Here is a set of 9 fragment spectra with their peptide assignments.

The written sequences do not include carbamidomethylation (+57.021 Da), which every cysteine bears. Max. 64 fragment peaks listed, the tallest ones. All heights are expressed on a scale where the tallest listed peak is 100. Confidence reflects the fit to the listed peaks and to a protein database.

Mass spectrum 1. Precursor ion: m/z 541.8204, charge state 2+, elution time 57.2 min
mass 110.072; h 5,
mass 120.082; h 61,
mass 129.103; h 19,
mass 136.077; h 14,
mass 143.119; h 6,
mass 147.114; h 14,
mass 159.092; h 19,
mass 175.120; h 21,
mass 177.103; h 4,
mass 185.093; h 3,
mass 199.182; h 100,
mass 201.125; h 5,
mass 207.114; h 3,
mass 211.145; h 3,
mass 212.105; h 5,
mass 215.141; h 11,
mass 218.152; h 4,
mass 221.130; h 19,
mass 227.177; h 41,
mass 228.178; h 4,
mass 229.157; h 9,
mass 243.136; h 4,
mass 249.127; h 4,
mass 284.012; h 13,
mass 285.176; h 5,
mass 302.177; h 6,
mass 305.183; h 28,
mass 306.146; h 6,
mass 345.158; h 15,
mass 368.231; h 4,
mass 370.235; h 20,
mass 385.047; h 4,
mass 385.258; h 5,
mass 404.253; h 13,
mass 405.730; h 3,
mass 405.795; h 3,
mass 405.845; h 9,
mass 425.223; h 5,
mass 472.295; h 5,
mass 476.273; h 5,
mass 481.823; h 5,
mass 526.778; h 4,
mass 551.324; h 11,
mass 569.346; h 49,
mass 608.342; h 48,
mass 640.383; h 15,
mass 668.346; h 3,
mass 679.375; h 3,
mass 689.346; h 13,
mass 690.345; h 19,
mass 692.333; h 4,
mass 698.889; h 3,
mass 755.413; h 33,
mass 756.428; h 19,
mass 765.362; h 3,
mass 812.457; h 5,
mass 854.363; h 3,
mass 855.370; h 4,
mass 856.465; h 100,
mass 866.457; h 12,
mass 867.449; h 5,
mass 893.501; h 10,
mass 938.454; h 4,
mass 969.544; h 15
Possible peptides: {"ILTFGFVSAK": 0.99}
Theoretical neutral mass: 1081.6172 Da
Organism: Homo sapiens
Observed mass: 1081.626 Da
Residues the ladder does not order: none
Peak assignments: y1 at 147.114, y2 at 218.152, y3 at 305.183, y4 at 404.253, y5 at 551.324, y6 at 608.342, y7 at 755.413, y8 at 856.465, y9 at 969.544, b2 at 227.177, b6 at 679.375, y1-H2O at 129.103, y2-NH3 at 201.125, y9-H2O++ at 476.273, a2 at 199.182, LT internal at 215.141, TF-CO internal at 221.130, TF internal at 249.127, TFG internal at 306.146, imm. F at 120.082

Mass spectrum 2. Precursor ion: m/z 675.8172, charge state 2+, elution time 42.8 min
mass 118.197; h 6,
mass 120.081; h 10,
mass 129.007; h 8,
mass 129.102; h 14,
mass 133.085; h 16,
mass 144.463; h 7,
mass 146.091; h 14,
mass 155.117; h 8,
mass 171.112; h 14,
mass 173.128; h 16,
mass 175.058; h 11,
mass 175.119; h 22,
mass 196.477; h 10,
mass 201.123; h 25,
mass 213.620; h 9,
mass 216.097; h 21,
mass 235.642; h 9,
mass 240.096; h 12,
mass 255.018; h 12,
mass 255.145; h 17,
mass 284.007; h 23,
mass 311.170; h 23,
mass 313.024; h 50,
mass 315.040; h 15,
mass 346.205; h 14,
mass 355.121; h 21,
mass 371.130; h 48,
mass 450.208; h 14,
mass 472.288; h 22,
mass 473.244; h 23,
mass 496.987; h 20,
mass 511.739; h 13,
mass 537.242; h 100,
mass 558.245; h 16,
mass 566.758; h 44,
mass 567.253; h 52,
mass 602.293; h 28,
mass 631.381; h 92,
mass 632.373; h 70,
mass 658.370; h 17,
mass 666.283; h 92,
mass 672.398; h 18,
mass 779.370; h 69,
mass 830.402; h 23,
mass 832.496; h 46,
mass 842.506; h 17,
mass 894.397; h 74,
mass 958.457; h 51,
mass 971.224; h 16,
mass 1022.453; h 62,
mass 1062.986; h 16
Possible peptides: {"LSQQDLESQM[Oxidation]R": 0.99}
Theoretical neutral mass: 1349.6245 Da
Organism: Homo sapiens
Observed mass: 1349.620 Da
Residues the ladder does not order: L1-S2, Q9-M10
Peak assignments: y1 at 175.119, y3 at 450.208, y4 at 537.242, y5 at 666.283, y6 at 779.370, y7 at 894.397, y8 at 1022.453, b2 at 201.123, y4-CH4SO at 473.244, y7-CH4SO at 830.402, y8-CH4SO at 958.457, y9-H2O++ at 566.758, y9-NH3++ at 567.253, b3-H2O at 311.170, a2 at 173.128, SQ internal at 216.097

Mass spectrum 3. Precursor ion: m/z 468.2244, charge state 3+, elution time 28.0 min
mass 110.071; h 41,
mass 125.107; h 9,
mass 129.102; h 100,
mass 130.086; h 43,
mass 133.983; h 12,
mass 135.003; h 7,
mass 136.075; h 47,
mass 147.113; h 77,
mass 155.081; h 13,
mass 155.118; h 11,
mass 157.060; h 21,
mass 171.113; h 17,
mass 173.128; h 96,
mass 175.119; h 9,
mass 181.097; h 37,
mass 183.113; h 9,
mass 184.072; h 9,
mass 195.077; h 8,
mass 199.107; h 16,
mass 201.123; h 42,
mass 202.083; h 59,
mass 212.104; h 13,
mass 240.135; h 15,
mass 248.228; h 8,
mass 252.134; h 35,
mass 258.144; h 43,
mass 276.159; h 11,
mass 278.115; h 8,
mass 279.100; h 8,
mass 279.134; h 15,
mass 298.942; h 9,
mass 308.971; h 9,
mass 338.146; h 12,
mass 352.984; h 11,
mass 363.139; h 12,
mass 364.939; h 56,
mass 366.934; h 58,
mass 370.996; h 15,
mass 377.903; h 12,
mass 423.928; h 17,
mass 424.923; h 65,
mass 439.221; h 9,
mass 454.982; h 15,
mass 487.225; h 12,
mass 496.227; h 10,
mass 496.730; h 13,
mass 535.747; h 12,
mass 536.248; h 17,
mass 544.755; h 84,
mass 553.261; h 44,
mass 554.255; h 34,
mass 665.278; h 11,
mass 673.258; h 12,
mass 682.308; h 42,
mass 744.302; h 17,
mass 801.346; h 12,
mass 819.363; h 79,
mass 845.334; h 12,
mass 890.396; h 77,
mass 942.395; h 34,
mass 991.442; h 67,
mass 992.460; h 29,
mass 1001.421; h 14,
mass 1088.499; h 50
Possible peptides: {"ISNPTAHENYEK": 0.99}
Theoretical neutral mass: 1401.6525 Da
Organism: Homo sapiens
Observed mass: 1401.651 Da
Residues the ladder does not order: I1-S2
Peak assignments: y1 at 147.113, y2 at 276.159, y3 at 439.221, y4 at 553.261, y5 at 682.308, y6 at 819.363, y7 at 890.396, y8 at 991.442, y8++ at 496.227, y9 at 1088.499, y9++ at 544.755, b2 at 201.123, y1-H2O at 129.102, y1-NH3 at 130.086, y2-H2O at 258.144, y5-NH3 at 665.278, y6-H2O at 801.346, y8-H2O++ at 487.225, y9-H2O++ at 535.747, b2-H2O at 183.113, a2 at 173.128, PT-CO internal at 171.113, PT-H2O internal at 181.097, SN-H2O internal at 184.072, PT internal at 199.107, SN internal at 202.083, NP internal at 212.104, NY internal at 278.115, AHE internal at 338.146, PTAHE internal at 536.248, imm. H at 110.071, imm. Y at 136.075, y8++ isotope at 496.730

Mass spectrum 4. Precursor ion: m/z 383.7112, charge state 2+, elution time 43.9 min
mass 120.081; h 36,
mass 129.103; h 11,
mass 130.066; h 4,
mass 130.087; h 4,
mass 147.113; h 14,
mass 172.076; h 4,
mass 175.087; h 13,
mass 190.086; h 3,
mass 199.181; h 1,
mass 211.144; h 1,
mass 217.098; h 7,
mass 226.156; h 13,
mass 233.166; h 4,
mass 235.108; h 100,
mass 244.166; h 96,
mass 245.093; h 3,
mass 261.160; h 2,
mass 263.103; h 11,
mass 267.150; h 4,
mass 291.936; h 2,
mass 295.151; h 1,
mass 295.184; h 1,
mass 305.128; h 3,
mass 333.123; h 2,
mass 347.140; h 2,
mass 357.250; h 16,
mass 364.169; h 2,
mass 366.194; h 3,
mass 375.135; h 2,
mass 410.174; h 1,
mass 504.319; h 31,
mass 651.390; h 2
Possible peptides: {"DFFLPK": 0.98}
Theoretical neutral mass: 765.4061 Da
Observed mass: 765.408 Da
Residues the ladder does not order: none
Peak assignments: y1 at 147.113, y2 at 244.166, y3 at 357.250, y4 at 504.319, y5 at 651.390, b2 at 263.103, b3 at 410.174, y1-H2O at 129.103, y1-NH3 at 130.087, y2-H2O at 226.156, b2-H2O at 245.093, a2 at 235.108, LP internal at 211.144, FL-CO internal at 233.166, FL internal at 261.160, imm. F at 120.081

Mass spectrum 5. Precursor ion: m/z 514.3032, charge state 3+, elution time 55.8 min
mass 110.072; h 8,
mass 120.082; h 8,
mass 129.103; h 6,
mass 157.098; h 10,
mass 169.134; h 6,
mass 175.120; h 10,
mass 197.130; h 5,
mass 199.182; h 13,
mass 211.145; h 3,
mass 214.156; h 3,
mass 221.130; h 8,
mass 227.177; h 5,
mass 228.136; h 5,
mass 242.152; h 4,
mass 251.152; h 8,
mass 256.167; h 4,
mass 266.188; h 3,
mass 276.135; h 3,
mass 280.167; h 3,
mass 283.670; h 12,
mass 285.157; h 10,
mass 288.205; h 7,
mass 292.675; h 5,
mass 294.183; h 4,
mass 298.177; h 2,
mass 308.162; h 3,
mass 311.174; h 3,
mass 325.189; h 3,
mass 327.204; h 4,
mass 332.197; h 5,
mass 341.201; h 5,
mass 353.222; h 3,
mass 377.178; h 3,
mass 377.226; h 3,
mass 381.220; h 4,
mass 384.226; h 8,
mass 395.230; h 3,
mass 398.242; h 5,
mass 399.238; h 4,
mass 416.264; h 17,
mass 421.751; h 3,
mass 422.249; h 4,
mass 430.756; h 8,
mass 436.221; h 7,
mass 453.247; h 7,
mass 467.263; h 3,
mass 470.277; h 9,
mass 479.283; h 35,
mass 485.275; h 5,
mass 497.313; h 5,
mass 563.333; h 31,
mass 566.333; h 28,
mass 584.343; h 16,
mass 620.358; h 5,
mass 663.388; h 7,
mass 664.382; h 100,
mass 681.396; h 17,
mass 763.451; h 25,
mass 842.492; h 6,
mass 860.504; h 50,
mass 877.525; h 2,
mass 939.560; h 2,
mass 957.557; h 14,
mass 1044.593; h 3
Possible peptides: {"VGVQLSPPVTFQLR": 0.99}
Theoretical neutral mass: 1539.8773 Da
Organism: Homo sapiens
Observed mass: 1539.888 Da
Residues the ladder does not order: V1-G2
Peak assignments: y1 at 175.120, y2 at 288.205, y3 at 416.264, y4 at 563.333, y5 at 664.382, y6 at 763.451, y7 at 860.504, y7++ at 430.756, y8 at 957.557, y8++ at 479.283, y9 at 1044.593, b2 at 157.098, b3 at 256.167, b4 at 384.226, b5 at 497.313, b6 at 584.343, b7 at 681.396, b9 at 877.525, y3-NH3 at 399.238, y7-H2O at 842.492, y7-H2O++ at 421.751, y8-H2O++ at 470.277, b6-H2O at 566.333, b7-H2O at 663.388, a2 at 129.103, PV-CO internal at 169.134, PV internal at 197.130, QL-CO internal at 214.156, VQ internal at 228.136, QL internal at 242.152, FQ internal at 276.135, LSP-H2O internal at 280.167, GVQ internal at 285.157, PPV internal at 294.183, LSP internal at 298.177, LSPP internal at 395.230, GVQL internal at 398.242, imm. F at 120.082

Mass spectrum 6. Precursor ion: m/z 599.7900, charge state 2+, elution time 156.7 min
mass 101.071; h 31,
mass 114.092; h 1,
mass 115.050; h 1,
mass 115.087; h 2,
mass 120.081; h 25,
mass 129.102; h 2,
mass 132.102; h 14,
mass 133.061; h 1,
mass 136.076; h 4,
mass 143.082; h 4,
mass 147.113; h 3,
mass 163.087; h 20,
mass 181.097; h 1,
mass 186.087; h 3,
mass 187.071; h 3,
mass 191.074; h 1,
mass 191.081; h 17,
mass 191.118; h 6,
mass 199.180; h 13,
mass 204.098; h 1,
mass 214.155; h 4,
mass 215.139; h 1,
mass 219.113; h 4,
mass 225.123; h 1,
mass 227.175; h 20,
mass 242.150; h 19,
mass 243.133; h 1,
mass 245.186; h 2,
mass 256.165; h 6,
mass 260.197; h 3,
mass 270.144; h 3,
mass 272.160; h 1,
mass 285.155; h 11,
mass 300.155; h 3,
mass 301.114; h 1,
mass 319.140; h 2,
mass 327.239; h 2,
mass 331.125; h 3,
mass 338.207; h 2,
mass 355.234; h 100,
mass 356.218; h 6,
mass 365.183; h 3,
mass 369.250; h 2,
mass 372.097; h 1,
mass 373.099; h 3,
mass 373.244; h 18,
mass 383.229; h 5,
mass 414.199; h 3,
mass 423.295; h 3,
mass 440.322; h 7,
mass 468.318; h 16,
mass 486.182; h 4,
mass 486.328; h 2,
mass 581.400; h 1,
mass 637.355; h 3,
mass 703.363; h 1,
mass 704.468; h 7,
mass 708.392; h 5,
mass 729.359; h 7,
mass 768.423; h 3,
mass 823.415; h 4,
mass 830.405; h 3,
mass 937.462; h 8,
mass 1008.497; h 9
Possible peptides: {"[Carbamyl]-FANDATFEIK": 0.99}
Theoretical neutral mass: 1197.5666 Da
Organism: Homo sapiens
Observed mass: 1197.565 Da
Residues the ladder does not order: T6-E8
Peak assignments: y1 at 147.113, y2 at 260.197, y5 at 637.355, y6 at 708.392, y7 at 823.415, y8 at 937.462, y9 at 1008.497, b1 at 191.081, y1-H2O at 129.102, a1 at 163.087, AND internal at 301.114, imm. F at 120.081

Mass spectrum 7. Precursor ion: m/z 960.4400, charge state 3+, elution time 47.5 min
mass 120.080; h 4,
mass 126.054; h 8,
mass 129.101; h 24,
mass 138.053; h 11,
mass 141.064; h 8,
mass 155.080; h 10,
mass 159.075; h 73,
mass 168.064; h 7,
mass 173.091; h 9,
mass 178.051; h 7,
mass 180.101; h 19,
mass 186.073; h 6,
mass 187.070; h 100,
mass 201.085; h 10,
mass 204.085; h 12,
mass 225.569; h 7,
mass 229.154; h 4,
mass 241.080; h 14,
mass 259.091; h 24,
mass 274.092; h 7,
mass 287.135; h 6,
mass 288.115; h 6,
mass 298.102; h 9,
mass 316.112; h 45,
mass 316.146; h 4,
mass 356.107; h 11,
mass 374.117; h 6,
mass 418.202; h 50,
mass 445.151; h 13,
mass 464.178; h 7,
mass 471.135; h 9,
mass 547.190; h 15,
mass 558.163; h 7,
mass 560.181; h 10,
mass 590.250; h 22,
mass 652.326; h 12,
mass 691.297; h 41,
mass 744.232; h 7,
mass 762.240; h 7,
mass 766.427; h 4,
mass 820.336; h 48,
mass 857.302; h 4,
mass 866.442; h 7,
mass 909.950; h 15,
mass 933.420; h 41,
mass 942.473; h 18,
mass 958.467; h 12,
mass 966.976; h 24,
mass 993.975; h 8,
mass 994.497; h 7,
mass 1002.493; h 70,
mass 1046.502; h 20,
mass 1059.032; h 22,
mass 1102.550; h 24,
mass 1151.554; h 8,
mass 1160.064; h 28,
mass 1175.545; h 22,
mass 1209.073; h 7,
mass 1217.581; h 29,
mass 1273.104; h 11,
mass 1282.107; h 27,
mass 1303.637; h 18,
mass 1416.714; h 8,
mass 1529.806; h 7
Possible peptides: {"DAEEDDSLANSSDLLKELLETGDNRE as its M+1 isotope": 0.90}
Theoretical neutral mass: 2877.2999 Da
Organism: Homo sapiens
Observed mass: 2878.298 Da (M+1 peak)
Residues the ladder does not order: D1-A2, S12-D13, G22-D23, N24-E26
Peak assignments: y3 at 418.202, y5 at 590.250, y6 at 691.297, y7 at 820.336, y8 at 933.420, y9 at 1046.502, y10 at 1175.545, y11 at 1303.637, y11++ at 652.326, y12 at 1416.714, y13 at 1529.806, y15++ at 866.442, y16++ at 909.950, y17++ at 966.976, y18++ at 1002.493, y19++ at 1059.032, y20++ at 1102.550, y21++ at 1160.064, y22++ at 1217.581, y23++ at 1282.107, b2 at 187.070, b3 at 316.112, b4 at 445.151, b5 at 560.181, b7 at 762.240, y2-NH3 at 287.135, y17-NH3++ at 958.467, y18-NH3++ at 993.975, y21-NH3++ at 1151.554, y22-NH3++ at 1209.073, y23-H2O++ at 1273.104, b3-H2O at 298.102, b7-H2O at 744.232, b8-H2O at 857.302, a2 at 159.075, a3 at 288.115, AE-CO internal at 173.091, AE internal at 201.085, EE-H2O internal at 241.080, EE internal at 259.091, DSL internal at 316.146, EED-H2O internal at 356.107, EED internal at 374.117

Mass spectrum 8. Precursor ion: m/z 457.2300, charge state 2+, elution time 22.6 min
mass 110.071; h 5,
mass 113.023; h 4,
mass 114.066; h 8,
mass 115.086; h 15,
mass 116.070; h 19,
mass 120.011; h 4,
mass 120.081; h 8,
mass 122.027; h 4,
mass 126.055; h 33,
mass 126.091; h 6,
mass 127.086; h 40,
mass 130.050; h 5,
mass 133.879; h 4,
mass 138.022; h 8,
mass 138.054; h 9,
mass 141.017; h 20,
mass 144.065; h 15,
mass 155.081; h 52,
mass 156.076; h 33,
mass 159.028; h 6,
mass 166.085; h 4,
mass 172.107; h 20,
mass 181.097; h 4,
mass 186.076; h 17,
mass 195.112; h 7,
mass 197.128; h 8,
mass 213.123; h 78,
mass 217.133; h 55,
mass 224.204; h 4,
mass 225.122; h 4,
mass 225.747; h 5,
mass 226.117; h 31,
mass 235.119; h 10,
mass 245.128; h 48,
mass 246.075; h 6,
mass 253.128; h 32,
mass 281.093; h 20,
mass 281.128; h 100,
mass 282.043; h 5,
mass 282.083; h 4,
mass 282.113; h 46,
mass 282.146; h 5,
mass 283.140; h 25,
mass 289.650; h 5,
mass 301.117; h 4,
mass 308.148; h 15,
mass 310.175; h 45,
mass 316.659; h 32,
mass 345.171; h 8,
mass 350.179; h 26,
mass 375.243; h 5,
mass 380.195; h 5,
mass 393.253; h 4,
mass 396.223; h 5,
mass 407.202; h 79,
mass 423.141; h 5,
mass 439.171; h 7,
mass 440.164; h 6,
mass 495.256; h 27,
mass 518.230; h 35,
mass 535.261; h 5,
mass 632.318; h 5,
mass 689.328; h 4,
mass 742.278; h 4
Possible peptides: {"[Gln->pyro-Glu]-QLGPQGPPH": 0.99}
Theoretical neutral mass: 912.4454 Da
Organism: Homo sapiens
Observed mass: 912.445 Da
Residues the ladder does not order: Q1-L2
Peak assignments: y1 at 156.076, y2 at 253.128, y3 at 350.179, y4 at 407.202, y5 at 535.261, y6 at 632.318, y6++ at 316.659, y7 at 689.328, y7++ at 345.171, b2 at 225.122, b3 at 282.146, y2-H2O at 235.119, y5-NH3 at 518.230, y6-NH3++ at 308.148, a2 at 197.128, GPQ internal at 283.140, PQGP internal at 380.195, LGPQ internal at 396.223, imm. H at 110.071

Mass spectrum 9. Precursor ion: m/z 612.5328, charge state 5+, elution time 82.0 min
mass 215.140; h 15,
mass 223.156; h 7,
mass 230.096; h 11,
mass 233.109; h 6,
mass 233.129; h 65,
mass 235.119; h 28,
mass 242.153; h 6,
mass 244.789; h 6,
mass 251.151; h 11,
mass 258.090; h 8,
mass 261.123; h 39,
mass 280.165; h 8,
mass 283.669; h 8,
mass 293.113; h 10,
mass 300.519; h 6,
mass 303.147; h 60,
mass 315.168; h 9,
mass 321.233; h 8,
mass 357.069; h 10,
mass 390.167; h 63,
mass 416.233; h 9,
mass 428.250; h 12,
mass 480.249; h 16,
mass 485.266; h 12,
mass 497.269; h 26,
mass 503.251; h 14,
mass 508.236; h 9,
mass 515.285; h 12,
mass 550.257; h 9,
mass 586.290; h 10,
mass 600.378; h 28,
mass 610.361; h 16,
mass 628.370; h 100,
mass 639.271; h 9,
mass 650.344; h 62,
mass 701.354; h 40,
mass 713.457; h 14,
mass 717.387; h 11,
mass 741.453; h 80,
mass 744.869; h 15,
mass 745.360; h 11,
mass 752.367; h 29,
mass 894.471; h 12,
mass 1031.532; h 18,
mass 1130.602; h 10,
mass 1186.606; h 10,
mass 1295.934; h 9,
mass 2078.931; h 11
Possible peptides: {"KGELSIIPYEITLLSPCLHMLPHLHF": 0.99}
Theoretical neutral mass: 3057.6184 Da
Organism: Homo sapiens
Observed mass: 3057.628 Da
Residues the ladder does not order: K1-E3, P8-L14, P16-L18, M20-L21, P22-H23, H25-F26
Peak assignments: y2 at 303.147, y3 at 416.233, y5 at 650.344, y7 at 894.471, y8 at 1031.532, y11++ at 701.354, y12++ at 744.869, b3 at 315.168, b4 at 428.250, b5 at 515.285, b6 at 628.370, b7 at 741.453, b6-H2O at 610.361, a6 at 600.378, a7 at 713.457, IT internal at 215.140, LH-CO internal at 223.156, PC-CO internal at 230.096, PY-CO internal at 233.129, PH internal at 235.119, LH internal at 251.151, PC internal at 258.090, PY internal at 261.123, YE internal at 293.113, PYE internal at 390.167, PHLH internal at 485.266, IPYE internal at 503.251, PCLH internal at 508.236, PYEITL internal at 717.387, PCLHML internal at 752.367

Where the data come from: Material from Homo sapiens was analysed. Fragment ions were generated by HCD.